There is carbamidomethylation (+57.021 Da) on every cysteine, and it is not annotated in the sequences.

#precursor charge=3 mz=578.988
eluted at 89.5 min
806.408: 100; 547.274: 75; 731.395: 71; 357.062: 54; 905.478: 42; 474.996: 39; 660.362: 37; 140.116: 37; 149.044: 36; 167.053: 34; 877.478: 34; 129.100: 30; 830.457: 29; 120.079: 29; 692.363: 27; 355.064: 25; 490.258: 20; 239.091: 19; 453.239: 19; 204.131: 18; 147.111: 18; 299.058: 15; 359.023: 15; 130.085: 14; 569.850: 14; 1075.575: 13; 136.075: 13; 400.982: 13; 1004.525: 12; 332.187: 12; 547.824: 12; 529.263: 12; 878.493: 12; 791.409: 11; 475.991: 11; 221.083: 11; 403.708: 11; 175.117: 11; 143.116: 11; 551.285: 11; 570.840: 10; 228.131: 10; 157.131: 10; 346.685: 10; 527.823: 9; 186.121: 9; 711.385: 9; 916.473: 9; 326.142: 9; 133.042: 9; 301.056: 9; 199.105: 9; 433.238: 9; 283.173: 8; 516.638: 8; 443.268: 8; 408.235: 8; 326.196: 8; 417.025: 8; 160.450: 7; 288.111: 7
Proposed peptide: RSSTFLNVVAIGGTGAGK
Probability: 0.99
Intensity explained: 55%; Residues the ladder does not order: R1-L6, G15-A16
Peak labels:
b7 806.408
y7 547.274
y9 731.395
b8 905.478
y8 660.362
a8 877.478
y1-H2O 129.100
y10 830.457
imm F 120.079
b6 692.363
y6 490.258
b8²⁺ 453.239
y2 204.131
y1 147.111
y1-NH3 130.085
b10 1075.575
b9 1004.525
y4 332.187
y7-H2O 529.263
b7²⁺ 403.708
internal LN 228.131
b6²⁺ 346.685
y2-H2O 186.121
y5 433.238

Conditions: Recorded for this sample: organism: Nicotiana benthamiana. Enzyme: trypsin. Fragmentation by HCD; spectra measured on Orbitrap Exploris 480.